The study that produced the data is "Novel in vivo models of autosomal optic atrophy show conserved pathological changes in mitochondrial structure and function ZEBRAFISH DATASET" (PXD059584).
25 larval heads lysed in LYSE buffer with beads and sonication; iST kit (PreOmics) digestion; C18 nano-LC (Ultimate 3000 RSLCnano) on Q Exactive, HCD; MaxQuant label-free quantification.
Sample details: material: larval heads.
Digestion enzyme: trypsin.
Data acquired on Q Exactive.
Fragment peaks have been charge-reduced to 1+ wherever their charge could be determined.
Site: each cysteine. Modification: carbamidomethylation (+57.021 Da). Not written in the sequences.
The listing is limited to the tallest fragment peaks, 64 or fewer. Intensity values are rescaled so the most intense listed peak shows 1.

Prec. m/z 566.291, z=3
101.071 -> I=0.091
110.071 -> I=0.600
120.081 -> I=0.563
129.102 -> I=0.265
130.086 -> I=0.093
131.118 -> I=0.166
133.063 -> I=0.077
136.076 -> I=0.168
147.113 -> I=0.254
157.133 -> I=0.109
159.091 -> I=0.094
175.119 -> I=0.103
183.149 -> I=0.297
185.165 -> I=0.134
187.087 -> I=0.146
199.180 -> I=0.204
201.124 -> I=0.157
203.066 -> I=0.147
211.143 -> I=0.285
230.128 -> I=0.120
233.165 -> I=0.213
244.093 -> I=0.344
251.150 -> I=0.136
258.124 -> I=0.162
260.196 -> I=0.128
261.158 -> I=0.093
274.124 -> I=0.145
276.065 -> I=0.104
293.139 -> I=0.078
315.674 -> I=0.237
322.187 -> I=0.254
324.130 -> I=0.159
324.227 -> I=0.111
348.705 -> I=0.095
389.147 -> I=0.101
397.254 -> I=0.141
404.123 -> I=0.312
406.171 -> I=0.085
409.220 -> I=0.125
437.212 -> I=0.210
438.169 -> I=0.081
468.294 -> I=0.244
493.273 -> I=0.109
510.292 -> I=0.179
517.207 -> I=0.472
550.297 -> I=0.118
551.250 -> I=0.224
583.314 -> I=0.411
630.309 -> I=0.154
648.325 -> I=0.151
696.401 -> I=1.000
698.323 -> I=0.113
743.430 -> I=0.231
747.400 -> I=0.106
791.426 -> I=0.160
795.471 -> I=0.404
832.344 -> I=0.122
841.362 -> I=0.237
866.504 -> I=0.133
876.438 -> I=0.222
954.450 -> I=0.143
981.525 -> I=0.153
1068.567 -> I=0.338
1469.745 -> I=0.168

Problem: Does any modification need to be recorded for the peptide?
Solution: None to report.

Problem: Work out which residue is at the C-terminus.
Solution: Residue: arginine (R).

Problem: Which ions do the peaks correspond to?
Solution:
  110.071 imm. H
  120.081 imm. F
  175.119 y1+
  251.150 b2+
  315.674 b5++
  322.187 y2+
  437.212 y3+
  493.273 b4+
  743.430 b6+
  841.362 y7+
  954.450 y8+

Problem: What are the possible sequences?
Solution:
1) HLLEHIITSSEDFR 99%

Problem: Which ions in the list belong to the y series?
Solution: y1, y2, y3, y7 and y8.

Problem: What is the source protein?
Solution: Protein phosphatase 1B (ppm1bb, A0A8M2B2A8), residues 74 to 87.